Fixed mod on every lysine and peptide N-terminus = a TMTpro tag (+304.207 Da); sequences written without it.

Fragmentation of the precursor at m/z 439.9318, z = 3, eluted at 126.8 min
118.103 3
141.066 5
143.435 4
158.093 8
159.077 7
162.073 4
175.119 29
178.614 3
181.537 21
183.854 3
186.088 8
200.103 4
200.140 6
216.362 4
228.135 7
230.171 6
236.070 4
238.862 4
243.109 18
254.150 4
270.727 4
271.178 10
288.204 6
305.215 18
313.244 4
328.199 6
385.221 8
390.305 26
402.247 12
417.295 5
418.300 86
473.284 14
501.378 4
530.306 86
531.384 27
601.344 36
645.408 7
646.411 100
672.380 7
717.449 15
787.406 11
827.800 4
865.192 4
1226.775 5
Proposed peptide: LLDAAGANLR
P(correct): 99%
Mods: only the fixed ones
Molecular formula: C51[13C]7H101N15[15N]2O17
Calculated mass: 1316.7737 Da
Precursor error: -0.1 ppm
Bond coverage: 9 of 9
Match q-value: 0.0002
Organism: Mus musculus
Measured neutral mass: 1316.774 Da
Order taken from the database: none
Interpreted peaks: 158.093: y1-NH3; 175.119: y1; 186.088: internal AN; 200.103: internal AAG; 200.140: internal NL-CO; 228.135: internal NL; 243.109: internal GAN; 271.178: y2-NH3; 288.204: y2; 305.215: intact tag; 385.221: y3-NH3; 390.305: a1; 402.247: y3; 418.300: b1; 473.284: y4; 530.306: y5; 531.384: b2; 601.344: y6; 646.411: b3; 672.380: y7; 717.449: b4; 787.406: y8

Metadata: Organism: Mus musculus. The study asks whether chronic fluoxetine treatment in young adulthood changes the synaptic proteome of the cerebral cortex in the Ts65Dn Down syndrome mouse model compared with euploid littermates. Male trisomic and euploid mice received fluoxetine or water from 28 to 88 days of age (4 per group), and synaptic fractions were compared by multiplexed quantitative proteomics. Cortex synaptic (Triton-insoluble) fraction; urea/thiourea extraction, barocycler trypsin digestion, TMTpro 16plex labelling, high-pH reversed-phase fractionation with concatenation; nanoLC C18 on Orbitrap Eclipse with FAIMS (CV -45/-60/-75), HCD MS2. Sample details: strain: Ts65Dn x B6C3F1 offspring; material: cerebral cortex synaptic fraction; extract: Triton-insoluble synaptic fraction. The digestion used trypsin.